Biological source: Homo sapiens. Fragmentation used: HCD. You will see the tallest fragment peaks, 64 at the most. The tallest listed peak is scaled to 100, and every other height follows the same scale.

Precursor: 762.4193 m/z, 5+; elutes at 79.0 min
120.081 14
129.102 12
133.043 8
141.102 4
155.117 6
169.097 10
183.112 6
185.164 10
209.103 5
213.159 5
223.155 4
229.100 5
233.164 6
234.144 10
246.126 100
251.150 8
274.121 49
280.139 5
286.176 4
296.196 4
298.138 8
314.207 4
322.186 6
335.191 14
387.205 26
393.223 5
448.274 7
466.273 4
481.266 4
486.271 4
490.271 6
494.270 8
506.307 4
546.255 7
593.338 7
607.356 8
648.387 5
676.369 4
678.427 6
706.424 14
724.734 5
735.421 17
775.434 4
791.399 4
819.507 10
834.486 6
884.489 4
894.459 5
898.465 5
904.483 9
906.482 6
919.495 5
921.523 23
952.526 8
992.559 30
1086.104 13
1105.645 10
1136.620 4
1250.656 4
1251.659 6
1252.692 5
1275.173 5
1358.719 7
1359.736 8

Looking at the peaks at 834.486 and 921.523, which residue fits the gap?
Subtraction gives 87.037, which matches the residue mass of serine (S) (87.032).

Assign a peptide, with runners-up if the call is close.
C(+57.02)LLVTLAAHLPAEFTPAVHASLDKFLASVSTVLTSK (almost certain)

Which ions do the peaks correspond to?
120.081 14 imm(F)
129.102 12 y1-H2O
133.043 8 a1
141.102 4 internal-PA-CO
155.117 6 ?
169.097 10 internal-PA
183.112 6 ?
185.164 10 internal-LV-CO
209.103 5 internal-AH
213.159 5 internal-LV
223.155 4 internal-HL-CO
229.100 5 ?
233.164 6 ?
234.144 10 y2
246.126 100 a2
251.150 8 internal-HL
274.121 49 b2
280.139 5 internal-AAH
286.176 4 internal-TLA
296.196 4 internal-LVT-H2O
298.138 8 internal-PAE
314.207 4 internal-LVT
322.186 6 internal-AHL
335.191 14 y3
387.205 26 b3
393.223 5 internal-LAAH
448.274 7 y4
466.273 4 ?
481.266 4 b9-H2O 2+
486.271 4 b4
490.271 6 b9 2+
494.270 8 ?
506.307 4 ?
546.255 7 internal-PAEFT
593.338 7 ?
607.356 8 ?
648.387 5 y6
676.369 4 ?
678.427 6 ?
706.424 14 ?
724.734 5 ?
735.421 17 y7
775.434 4 ?
791.399 4 ?
819.507 10 ?
834.486 6 y8
884.489 4 ?
894.459 5 ?
898.465 5 ?
904.483 9 y9-NH3
906.482 6 ?
919.495 5 ?
921.523 23 y9
952.526 8 y18 2+
992.559 30 y10
1086.104 13 y21 2+
1105.645 10 y11
1136.620 4 y22 2+
1250.656 4 ?
1251.659 6 ?
1252.692 5 ?
1275.173 5 ?
1358.719 7 y26 2+
1359.736 8 ?